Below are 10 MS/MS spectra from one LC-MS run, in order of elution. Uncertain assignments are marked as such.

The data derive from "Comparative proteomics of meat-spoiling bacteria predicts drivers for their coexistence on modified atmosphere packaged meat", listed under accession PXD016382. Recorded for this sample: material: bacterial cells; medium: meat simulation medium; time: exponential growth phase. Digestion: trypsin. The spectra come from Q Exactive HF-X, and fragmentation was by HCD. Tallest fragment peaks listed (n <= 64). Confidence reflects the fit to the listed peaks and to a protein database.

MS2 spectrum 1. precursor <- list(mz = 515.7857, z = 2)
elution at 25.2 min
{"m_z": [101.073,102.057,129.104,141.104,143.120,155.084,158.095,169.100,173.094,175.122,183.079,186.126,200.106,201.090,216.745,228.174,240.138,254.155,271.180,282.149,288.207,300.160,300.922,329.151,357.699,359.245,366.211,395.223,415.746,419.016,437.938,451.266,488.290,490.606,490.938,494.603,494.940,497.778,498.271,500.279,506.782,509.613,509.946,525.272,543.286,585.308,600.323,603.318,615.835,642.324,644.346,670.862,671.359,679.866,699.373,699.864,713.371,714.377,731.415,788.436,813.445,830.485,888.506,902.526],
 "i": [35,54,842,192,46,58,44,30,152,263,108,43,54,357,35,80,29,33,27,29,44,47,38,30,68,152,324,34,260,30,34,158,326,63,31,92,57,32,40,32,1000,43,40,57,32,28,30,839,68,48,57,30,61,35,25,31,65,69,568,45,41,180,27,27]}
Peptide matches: no reliable match

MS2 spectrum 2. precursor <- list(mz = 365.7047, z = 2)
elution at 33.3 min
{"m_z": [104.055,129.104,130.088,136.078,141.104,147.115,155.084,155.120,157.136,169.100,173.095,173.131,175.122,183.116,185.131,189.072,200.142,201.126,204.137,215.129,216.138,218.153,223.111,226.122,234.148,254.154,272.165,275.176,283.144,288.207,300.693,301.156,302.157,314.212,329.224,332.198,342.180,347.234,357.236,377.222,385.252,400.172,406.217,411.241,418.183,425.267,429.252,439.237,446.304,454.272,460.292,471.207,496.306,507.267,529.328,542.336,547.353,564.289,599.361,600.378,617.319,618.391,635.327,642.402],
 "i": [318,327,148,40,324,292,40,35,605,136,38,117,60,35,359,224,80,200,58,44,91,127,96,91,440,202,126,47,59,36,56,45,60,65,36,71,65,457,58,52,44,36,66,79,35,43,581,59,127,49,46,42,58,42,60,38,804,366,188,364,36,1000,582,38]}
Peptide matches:
1) MPK(ac)GAGK, probability 45%
2) (ac)-MPKGAGK, probability 40%
3) anything else, probability 15%
Same sequence; the site is what is uncertain.
From protein: SsrA-binding protein (smpB, A0A1D2LX10)
Ion assignments under the best match: 104.055 -> M immonium | 129.104 -> y1-H2O | 130.088 -> y1-NH3 | 147.115 -> y1 | 204.137 -> y2 | 275.176 -> y3 | 332.198 -> y4 | 599.361 -> y6

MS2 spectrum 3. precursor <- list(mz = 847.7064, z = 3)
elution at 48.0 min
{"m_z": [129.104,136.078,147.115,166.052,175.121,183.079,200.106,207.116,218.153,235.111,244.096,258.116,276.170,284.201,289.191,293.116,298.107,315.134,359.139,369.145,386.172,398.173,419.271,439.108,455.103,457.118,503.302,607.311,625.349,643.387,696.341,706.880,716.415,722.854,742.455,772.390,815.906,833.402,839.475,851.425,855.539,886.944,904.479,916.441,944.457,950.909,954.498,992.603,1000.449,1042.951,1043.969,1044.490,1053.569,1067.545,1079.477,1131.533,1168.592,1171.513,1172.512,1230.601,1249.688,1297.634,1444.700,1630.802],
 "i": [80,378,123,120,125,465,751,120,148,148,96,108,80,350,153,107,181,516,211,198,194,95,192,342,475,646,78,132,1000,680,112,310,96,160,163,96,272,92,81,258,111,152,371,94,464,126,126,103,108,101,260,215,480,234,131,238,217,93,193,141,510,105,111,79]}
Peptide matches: no peptide assigned

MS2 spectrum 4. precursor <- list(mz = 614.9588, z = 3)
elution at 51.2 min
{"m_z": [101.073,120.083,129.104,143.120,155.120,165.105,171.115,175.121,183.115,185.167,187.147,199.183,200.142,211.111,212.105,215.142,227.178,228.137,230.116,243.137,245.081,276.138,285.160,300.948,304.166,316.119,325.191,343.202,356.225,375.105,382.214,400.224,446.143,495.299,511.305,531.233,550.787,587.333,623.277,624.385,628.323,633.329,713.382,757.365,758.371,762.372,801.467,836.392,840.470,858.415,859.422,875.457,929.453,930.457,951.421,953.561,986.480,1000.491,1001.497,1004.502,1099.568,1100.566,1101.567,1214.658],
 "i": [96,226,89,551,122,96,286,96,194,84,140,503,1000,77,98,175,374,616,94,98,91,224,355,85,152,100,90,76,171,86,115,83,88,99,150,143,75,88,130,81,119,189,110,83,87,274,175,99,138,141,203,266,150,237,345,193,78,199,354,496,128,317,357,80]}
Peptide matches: no reliable match

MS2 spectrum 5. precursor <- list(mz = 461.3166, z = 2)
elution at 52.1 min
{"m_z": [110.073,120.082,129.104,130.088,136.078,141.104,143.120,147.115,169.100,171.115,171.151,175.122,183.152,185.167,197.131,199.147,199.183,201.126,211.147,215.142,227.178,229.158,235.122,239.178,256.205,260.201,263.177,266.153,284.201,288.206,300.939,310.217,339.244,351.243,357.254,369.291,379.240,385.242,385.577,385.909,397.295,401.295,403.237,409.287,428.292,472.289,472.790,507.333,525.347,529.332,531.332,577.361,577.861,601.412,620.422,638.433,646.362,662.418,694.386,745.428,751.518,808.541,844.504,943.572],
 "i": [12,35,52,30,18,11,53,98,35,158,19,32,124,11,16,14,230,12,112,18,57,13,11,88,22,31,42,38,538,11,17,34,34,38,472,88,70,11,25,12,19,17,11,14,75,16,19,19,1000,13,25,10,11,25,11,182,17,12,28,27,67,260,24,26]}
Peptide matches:
1) LGLIPAPIK, probability 99%
Residues the ladder does not order: none
Ion assignments: 129.104 -> y1-H2O | 130.088 -> y1-NH3 | 141.104 -> PA-CO internal | 143.120 -> a2 | 147.115 -> y1 | 169.100 -> PA internal | 171.115 -> b2 | 183.152 -> IP-CO internal | 199.183 -> LI-CO internal | 211.147 -> IP internal | 227.178 -> LI internal | 256.205 -> a3 | 260.201 -> y2 | 263.177 -> y5++ | 266.153 -> PAP internal | 284.201 -> b3 | 339.244 -> y3-H2O | 357.254 -> y3 | 379.240 -> IPAP internal | 428.292 -> y4 | 525.347 -> y5 | 638.433 -> y6 | 751.518 -> y7 | 808.541 -> y8

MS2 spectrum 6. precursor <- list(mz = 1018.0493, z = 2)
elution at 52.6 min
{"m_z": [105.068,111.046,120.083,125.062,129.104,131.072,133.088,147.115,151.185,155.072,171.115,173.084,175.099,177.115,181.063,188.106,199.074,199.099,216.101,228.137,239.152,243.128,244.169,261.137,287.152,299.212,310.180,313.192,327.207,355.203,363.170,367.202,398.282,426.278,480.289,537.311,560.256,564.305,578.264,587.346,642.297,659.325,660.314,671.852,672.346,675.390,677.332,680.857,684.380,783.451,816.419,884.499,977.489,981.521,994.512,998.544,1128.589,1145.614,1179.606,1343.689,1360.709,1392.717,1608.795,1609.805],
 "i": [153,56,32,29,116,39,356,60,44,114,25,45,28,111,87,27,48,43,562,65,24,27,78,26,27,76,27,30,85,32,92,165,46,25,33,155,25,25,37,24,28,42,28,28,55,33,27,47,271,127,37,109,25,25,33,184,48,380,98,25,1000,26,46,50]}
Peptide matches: no confident match

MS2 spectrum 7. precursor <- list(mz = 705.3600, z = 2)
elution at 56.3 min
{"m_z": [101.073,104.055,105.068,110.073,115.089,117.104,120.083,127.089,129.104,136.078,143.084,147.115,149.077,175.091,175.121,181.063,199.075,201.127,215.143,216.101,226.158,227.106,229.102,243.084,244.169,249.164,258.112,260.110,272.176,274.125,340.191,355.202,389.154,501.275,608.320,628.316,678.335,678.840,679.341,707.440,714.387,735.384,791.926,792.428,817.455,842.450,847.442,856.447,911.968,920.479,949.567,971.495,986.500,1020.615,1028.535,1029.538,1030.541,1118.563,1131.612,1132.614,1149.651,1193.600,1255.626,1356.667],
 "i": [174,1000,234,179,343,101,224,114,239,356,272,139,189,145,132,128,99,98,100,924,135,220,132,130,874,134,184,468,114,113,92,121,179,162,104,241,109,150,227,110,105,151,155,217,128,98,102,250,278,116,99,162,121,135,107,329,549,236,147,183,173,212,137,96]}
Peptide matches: not identified

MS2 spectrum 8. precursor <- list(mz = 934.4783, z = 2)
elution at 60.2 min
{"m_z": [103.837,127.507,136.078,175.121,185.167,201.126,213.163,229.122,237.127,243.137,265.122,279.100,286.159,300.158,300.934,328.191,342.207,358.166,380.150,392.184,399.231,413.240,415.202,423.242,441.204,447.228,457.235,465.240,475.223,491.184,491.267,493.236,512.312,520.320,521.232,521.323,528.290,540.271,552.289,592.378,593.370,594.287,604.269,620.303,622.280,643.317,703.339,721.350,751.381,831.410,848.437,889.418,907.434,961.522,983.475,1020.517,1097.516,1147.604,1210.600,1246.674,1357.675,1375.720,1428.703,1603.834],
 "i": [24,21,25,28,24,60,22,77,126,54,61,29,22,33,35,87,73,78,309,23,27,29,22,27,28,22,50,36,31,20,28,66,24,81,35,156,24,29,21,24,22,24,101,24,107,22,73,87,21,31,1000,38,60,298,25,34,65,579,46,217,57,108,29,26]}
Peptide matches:
1) TYDLEVWIPAQETFR, probability 98%
From protein: Serine--tRNA ligase (serS, A0AAW8RA39)
Residues the ladder does not order: T1-Y2, A10-Q11, T13-F14
Ion assignments: 136.078 -> Y immonium | 175.121 -> y1 | 201.126 -> DL-CO internal | 229.122 -> DL internal | 237.127 -> a2 | 243.137 -> LE internal | 265.122 -> b2 | 279.100 -> YD internal | 286.159 -> VW internal | 342.207 -> LEV internal | 358.166 -> DLE internal | 380.150 -> b3 | 392.184 -> YDL internal | 415.202 -> EVW internal | 423.242 -> y3 | 457.235 -> DLEV internal | 465.240 -> a4 | 475.223 -> b4-H2O | 493.236 -> b4 | 521.232 -> YDLE internal | 528.290 -> LEVW internal | 552.289 -> y4 | 594.287 -> a5 | 604.269 -> b5-H2O | 622.280 -> b5 | 703.339 -> b6-H2O | 721.350 -> b6 | 751.381 -> y6 | 831.410 -> y7-NH3 | 848.437 -> y7 | 889.418 -> b7-H2O | 907.434 -> b7 | 961.522 -> y8 | 1020.517 -> b8 | 1147.604 -> y9 | 1246.674 -> y10 | 1375.720 -> y11 | 1603.834 -> y13

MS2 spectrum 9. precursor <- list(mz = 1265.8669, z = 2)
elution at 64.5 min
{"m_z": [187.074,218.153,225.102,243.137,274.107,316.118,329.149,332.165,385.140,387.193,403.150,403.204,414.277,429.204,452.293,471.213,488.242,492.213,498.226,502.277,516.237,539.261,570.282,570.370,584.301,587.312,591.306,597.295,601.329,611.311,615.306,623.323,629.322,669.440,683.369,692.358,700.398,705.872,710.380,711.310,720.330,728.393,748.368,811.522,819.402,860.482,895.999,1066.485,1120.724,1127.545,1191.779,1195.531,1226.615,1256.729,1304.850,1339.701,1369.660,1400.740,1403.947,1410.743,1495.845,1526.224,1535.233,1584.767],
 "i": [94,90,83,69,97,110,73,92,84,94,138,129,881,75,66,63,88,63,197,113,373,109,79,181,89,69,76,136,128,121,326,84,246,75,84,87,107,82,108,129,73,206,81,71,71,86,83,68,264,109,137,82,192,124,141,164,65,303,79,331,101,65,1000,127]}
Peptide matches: no reliable match

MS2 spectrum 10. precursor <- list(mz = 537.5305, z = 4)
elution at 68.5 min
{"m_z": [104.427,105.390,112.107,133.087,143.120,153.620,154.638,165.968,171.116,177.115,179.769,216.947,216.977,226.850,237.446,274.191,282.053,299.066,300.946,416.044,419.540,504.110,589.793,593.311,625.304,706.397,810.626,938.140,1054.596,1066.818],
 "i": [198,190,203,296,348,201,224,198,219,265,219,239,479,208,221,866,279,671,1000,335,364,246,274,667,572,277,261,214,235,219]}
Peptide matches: unassigned